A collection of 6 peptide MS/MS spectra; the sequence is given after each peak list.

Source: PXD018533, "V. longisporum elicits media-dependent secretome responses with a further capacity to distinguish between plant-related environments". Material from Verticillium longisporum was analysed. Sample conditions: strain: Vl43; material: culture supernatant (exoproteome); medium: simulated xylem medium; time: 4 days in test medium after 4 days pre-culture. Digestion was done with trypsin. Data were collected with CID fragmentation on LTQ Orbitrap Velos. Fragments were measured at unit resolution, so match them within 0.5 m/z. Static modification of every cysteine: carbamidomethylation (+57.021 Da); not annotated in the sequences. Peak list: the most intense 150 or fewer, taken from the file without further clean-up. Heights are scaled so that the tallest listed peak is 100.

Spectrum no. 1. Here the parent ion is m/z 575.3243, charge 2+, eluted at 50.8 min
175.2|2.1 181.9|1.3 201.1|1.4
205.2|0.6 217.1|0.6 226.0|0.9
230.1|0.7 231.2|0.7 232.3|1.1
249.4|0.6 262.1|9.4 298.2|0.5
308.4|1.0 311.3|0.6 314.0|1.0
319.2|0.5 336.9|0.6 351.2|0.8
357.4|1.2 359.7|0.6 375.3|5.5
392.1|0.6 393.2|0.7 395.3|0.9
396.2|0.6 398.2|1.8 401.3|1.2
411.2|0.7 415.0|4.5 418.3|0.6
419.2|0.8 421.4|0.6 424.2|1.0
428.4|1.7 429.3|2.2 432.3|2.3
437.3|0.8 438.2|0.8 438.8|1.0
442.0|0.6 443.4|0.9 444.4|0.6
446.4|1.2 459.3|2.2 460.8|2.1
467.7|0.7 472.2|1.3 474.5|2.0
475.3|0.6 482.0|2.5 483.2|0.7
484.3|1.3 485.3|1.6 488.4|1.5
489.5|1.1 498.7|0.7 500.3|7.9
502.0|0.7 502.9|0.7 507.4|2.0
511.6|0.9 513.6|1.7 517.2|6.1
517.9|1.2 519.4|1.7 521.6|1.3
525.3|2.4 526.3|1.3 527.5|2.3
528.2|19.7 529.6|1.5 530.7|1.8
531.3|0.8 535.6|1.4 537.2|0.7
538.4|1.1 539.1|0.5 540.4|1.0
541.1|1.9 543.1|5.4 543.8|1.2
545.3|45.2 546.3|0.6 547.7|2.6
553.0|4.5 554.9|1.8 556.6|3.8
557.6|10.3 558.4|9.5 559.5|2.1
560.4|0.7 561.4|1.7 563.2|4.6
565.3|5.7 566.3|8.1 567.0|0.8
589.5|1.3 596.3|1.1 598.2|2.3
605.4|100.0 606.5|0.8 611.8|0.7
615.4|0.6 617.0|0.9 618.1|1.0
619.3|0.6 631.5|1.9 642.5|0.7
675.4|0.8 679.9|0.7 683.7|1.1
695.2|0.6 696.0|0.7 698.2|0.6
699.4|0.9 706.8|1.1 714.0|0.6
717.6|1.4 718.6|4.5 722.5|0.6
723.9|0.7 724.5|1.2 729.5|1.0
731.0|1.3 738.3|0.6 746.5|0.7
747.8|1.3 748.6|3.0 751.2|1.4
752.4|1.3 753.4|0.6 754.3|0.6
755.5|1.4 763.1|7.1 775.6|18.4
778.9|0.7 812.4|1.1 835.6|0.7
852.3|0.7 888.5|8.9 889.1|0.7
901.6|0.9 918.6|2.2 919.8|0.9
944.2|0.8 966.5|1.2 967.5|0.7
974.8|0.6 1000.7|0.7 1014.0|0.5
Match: FNLGIPLYGR 99%
Elemental formula: C55H84N14O13 | Error: -0.2 ppm
Peaks accounted for:
| m/z | ion |
|---|---|
| 605.4 | y5 |
| 545.3 | b5 |
| 528.2 | b5-17 |
| 775.6 | y7 |
| 262.1 | b2 |
| 888.5 | y8 |
| 566.3 | prec-18^2 |
| 517.2 | a5 |
| 375.3 | b3 |
| 432.3 | b4 |
| 918.6 | b8 |
| 175.2 | y1 |
| 919.8 | b8 iso1 |
| 606.5 | y5 iso1 |
| 546.3 | b5 iso1 |

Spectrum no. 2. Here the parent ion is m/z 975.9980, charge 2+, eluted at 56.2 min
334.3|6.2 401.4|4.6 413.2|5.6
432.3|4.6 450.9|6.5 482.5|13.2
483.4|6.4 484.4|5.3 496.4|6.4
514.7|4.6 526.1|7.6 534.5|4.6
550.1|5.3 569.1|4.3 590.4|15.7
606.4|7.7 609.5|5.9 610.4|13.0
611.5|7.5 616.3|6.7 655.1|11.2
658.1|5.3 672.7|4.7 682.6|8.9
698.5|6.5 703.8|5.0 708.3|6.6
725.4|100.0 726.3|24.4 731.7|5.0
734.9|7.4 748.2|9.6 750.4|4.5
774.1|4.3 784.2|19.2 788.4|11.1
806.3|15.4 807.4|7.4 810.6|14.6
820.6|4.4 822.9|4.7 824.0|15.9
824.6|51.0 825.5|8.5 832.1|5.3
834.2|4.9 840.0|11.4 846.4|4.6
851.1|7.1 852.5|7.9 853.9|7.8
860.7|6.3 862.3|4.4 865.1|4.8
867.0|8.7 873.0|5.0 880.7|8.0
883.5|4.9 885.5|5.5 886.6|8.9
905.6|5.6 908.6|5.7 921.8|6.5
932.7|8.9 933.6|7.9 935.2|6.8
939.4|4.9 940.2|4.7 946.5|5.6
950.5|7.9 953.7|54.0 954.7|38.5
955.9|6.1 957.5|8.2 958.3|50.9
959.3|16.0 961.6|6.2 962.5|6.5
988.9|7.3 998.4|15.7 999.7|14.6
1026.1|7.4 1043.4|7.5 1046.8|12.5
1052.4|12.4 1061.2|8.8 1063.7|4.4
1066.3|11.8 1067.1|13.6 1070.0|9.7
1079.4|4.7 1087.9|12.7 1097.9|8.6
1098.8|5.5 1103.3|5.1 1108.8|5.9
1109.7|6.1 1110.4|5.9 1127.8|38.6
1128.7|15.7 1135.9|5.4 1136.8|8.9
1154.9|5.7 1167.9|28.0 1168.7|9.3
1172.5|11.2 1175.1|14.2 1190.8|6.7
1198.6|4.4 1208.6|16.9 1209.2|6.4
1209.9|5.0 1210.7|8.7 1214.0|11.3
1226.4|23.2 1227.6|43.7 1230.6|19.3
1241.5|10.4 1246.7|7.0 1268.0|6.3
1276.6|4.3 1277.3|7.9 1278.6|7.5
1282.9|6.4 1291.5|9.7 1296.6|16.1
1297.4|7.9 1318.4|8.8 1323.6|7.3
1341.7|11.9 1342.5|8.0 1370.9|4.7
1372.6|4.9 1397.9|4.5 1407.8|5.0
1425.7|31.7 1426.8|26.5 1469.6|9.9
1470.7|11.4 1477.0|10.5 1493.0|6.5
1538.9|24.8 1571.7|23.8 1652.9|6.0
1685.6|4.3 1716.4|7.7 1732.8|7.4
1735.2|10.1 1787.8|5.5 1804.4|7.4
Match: IGEILEETLEVDQTYAK 99%
Elemental formula: C86H139N19O32 | Error: -1.0 ppm
Peaks accounted for:
| m/z | ion |
|---|---|
| 725.4 | y6 |
| 953.7 | y8 |
| 824.6 | y7 |
| 1127.8 | b10 |
| 954.7 | y8 iso1 |
| 1425.7 | y12 |
| 1167.9 | y10 |
| 1426.8 | y12 iso1 |
| 1538.9 | y13 |
| 726.3 | y6 iso1 |
| 784.2 | b7 |
| 1208.6 | b11-18 |
| 1296.6 | y11 |
| 998.4 | b9 |
| 1128.7 | b10 iso1 |
| 482.5 | y4 |
| 610.4 | y5 |
| 1341.7 | b12 |
| 1469.6 | b13 |
| 1168.7 | y10 iso1 |
| 825.5 | y7 iso1 |
| 1342.5 | b12 iso1 |
| 1278.6 | y11-18 |
| 1323.6 | b12-18 |
| 708.3 | y6-17 |
| 1109.7 | b10-18 |
| 413.2 | b4 |
| 885.5 | b8 |
| 1787.8 | b16-17 |
| 1407.8 | y12-18 |

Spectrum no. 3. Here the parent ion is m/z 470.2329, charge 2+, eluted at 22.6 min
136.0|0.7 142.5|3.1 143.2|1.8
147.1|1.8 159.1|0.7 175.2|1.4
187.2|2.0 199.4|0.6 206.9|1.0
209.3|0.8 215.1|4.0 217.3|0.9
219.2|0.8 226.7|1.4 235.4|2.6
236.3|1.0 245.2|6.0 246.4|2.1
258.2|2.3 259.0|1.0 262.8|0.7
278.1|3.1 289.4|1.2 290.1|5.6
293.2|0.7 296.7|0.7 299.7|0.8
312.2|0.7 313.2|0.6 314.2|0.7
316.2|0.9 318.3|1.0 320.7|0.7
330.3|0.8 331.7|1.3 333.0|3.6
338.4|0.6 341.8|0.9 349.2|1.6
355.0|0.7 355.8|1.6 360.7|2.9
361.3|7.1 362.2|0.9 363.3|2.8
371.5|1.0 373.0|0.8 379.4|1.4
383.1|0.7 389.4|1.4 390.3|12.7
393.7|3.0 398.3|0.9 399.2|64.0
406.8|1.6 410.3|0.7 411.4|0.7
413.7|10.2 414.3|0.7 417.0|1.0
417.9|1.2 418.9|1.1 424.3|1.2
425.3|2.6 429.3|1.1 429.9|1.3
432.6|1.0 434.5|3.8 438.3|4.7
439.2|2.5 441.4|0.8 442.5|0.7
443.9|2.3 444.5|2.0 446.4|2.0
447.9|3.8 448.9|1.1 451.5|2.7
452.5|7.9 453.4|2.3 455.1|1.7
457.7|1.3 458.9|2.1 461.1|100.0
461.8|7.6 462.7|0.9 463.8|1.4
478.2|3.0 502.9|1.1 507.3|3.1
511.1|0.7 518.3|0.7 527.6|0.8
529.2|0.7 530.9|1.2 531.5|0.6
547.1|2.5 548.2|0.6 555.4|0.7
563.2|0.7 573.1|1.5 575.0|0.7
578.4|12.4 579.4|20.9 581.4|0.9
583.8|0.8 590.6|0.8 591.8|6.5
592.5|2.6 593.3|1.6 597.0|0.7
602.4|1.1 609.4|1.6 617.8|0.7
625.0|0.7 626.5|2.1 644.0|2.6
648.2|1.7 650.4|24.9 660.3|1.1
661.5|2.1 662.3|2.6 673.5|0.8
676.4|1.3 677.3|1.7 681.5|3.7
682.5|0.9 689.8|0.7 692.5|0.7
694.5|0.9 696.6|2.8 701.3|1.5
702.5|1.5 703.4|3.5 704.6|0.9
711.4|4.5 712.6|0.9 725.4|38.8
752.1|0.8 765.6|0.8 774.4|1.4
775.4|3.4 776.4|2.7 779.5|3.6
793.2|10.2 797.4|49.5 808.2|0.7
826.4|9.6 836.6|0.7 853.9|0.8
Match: AAFATEAMK 99%
Elemental formula: C41H66N10O13S | Error: -2.0 ppm
Peaks accounted for:
| m/z | ion |
|---|---|
| 461.1 | prec-18^2 |
| 399.2 | y7^2 |
| 797.4 | y7 |
| 650.4 | y6 |
| 579.4 | y5 |
| 390.3 | y7-18^2 |
| 793.2 | b8 |
| 361.3 | b4 |
| 290.1 | b3 |
| 779.5 | y7-18 |
| 775.4 | b8-18 |
| 278.1 | y2 |
| 478.2 | y4 |
| 662.3 | b7 |
| 362.2 | b4 iso1 |

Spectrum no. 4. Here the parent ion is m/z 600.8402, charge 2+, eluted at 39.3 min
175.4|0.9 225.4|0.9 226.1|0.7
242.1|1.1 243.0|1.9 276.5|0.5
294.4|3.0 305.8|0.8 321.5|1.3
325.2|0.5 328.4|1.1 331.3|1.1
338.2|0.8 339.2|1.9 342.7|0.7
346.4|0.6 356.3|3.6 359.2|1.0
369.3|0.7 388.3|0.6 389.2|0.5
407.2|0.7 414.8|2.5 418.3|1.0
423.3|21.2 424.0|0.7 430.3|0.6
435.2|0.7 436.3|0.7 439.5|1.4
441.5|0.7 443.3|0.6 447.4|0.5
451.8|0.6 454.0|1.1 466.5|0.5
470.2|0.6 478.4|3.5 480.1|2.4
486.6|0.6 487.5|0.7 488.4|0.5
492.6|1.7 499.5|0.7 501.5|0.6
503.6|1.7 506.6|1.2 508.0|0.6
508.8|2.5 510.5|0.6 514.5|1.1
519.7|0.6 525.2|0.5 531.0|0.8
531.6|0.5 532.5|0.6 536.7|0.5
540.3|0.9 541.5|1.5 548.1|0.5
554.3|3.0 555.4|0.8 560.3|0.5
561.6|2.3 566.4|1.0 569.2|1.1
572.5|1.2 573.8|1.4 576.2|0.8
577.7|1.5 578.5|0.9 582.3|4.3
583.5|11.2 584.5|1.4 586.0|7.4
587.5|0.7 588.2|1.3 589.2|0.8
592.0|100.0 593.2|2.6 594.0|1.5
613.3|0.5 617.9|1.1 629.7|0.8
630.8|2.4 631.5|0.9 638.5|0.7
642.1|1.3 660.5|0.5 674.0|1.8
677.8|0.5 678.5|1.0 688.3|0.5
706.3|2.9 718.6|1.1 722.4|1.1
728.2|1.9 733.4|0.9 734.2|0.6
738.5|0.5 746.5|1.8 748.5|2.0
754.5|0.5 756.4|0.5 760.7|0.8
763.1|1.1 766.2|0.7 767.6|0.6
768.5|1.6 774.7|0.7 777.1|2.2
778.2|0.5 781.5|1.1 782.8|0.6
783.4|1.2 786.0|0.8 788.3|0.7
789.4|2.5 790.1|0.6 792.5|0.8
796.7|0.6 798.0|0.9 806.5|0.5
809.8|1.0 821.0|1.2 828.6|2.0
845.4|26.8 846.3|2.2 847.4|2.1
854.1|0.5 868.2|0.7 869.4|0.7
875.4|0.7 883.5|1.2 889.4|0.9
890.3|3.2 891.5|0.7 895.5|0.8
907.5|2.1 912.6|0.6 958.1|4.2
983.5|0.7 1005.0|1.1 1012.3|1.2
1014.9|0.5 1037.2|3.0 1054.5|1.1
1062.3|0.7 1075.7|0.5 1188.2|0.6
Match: QNLPNGVAIFK 99%
Elemental formula: C55H89N15O15 | Error: -0.3 ppm
Peaks accounted for:
| m/z | ion |
|---|---|
| 592.0 | prec-18^2 |
| 845.4 | y8 |
| 423.3 | y8^2 |
| 356.3 | b3 |
| 478.4 | y4 |
| 890.3 | b9-17 |
| 294.4 | y2 |
| 706.3 | b7-17 |
| 480.1 | y9^2 |
| 846.3 | y8 iso1 |
| 907.5 | b9 |
| 891.5 | b9-17 iso1 |

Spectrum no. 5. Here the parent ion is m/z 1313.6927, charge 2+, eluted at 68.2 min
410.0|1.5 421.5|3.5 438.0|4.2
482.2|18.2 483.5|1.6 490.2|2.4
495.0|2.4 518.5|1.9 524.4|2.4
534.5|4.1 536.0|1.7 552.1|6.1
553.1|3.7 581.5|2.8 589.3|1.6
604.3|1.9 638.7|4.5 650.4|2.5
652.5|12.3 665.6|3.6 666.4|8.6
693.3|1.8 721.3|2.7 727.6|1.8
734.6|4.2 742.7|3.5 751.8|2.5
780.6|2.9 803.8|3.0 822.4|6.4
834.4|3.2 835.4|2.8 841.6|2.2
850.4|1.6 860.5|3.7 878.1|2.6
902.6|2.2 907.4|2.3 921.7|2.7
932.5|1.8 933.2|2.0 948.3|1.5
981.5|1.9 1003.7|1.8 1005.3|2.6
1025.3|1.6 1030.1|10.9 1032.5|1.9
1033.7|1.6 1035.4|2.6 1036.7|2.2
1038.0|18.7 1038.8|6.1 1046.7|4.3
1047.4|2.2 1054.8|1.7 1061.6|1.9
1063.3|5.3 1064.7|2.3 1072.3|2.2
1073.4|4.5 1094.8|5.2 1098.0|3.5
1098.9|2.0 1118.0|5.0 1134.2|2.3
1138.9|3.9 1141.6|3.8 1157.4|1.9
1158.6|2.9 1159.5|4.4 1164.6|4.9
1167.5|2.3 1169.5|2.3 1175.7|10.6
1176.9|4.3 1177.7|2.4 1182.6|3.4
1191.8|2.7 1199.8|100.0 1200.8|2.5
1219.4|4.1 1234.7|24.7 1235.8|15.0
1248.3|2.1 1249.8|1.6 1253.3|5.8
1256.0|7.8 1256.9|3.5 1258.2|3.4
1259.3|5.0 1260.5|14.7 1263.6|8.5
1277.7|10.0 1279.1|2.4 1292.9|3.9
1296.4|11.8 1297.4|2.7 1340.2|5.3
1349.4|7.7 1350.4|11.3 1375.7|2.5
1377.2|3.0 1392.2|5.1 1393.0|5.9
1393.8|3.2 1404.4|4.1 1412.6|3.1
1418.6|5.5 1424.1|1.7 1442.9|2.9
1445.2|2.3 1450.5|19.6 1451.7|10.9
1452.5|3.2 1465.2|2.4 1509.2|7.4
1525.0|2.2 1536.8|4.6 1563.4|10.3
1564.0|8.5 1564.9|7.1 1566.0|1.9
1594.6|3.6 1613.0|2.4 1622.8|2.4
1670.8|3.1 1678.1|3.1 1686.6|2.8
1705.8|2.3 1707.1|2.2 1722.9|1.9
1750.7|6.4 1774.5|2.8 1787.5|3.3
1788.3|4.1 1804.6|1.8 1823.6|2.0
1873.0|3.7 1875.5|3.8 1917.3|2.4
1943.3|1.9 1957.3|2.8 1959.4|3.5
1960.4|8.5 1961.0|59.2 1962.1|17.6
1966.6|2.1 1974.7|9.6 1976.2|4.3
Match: DLPLINPNWLTDPTDVAVAVATYK 99%
Elemental formula: C121H188N28O37 | Error: +0.7 ppm
Peaks accounted for:
| m/z | ion |
|---|---|
| 1199.8 | y22^2 |
| 1961.0 | y18 |
| 1234.7 | y12 |
| 1450.5 | y14 |
| 1038.0 | y19^2 |
| 482.2 | y4 |
| 1962.1 | y18 iso1 |
| 1235.8 | y12 iso1 |
| 1260.5 | b11-17 |
| 652.5 | y6 |
| 1277.7 | b11 |
| 666.4 | b6 |
| 1564.0 | y15 |
| 1564.9 | y15 iso1 |
| 822.4 | y8 |
| 1159.5 | b10-17 |
| 860.5 | b8-17 |
| 1158.6 | b10-18 |
| 921.7 | y9 |
| 1375.7 | b12-17 |
| 524.4 | a5 |
| 1705.8 | b15 |
| 1036.7 | y10 |

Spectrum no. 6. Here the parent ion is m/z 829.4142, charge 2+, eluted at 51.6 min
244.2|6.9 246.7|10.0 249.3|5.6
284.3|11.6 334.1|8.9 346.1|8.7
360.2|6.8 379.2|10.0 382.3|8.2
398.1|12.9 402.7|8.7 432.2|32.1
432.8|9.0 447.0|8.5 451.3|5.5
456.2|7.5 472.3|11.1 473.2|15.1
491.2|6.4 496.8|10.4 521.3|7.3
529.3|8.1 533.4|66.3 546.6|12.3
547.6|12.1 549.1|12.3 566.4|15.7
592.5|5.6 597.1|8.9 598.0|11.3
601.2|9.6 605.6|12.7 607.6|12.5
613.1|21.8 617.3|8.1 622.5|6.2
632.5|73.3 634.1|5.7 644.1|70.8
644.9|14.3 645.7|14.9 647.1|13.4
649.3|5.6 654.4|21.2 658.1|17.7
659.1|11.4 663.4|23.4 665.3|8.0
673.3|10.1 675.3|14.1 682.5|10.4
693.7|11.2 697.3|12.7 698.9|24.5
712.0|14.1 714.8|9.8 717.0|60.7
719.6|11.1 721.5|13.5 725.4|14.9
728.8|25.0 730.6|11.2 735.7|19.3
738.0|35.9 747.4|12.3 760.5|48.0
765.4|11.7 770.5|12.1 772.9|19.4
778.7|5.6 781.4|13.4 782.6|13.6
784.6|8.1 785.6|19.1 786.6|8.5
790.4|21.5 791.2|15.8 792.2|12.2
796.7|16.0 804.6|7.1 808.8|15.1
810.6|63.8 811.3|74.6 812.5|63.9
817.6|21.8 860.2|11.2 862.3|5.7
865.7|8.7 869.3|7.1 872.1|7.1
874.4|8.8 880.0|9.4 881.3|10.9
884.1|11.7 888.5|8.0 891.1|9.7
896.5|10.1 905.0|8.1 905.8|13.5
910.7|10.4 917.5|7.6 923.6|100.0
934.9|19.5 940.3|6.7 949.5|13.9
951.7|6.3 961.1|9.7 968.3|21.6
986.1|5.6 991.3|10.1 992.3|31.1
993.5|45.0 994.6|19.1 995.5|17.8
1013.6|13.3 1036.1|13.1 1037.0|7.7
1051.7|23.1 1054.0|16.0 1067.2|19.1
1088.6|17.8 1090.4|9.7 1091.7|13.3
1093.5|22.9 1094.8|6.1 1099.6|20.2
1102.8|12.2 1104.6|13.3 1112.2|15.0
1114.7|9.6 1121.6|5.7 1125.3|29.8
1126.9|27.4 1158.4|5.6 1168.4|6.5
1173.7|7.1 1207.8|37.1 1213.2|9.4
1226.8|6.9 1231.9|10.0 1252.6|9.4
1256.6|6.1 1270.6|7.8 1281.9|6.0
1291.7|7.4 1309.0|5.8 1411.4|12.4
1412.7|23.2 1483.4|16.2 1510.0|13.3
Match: YLEDTIYQVTWAR 99%
Elemental formula: C77H112N18O23 | Error: -0.6 ppm
Peaks accounted for:
| m/z | ion |
|---|---|
| 923.6 | y7 |
| 632.5 | y5 |
| 533.4 | y4 |
| 760.5 | y6 |
| 432.2 | y3 |
| 1412.7 | b11 |
| 1252.6 | y10 |
| 521.3 | b4 |
| 1226.8 | b10 |
| 622.5 | b5 |
| 249.3 | a2 |